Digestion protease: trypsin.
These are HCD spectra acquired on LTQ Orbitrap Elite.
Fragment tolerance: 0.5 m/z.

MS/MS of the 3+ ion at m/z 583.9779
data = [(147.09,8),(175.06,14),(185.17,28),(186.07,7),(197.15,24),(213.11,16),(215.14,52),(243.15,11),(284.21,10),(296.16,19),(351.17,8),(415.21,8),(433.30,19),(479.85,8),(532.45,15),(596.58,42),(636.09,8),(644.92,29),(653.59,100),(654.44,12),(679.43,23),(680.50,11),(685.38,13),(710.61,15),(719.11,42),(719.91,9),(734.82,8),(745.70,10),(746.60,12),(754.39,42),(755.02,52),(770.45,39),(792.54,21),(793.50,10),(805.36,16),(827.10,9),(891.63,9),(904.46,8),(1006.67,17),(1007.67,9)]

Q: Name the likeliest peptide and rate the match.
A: {"EIAMNGQDVLFVGTKK": "almost certain"}

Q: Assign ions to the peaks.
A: y12(2+) at 653.59, a2 at 215.14, y13(2+) at 719.11, y11(2+) at 596.58, y14(2+) at 754.39, y6 at 679.43, y7 at 792.54, b3-18 at 296.16, y4 at 433.30, y9 at 1006.67, y5 at 532.45, y6 M+1 at 680.50, b2 at 243.15, y7 M+1 at 793.50, y9 M+1 at 1007.67, y8 at 891.63, y1 at 147.09, b9(2+) or y13(3+) at 479.85, y4-18 at 415.21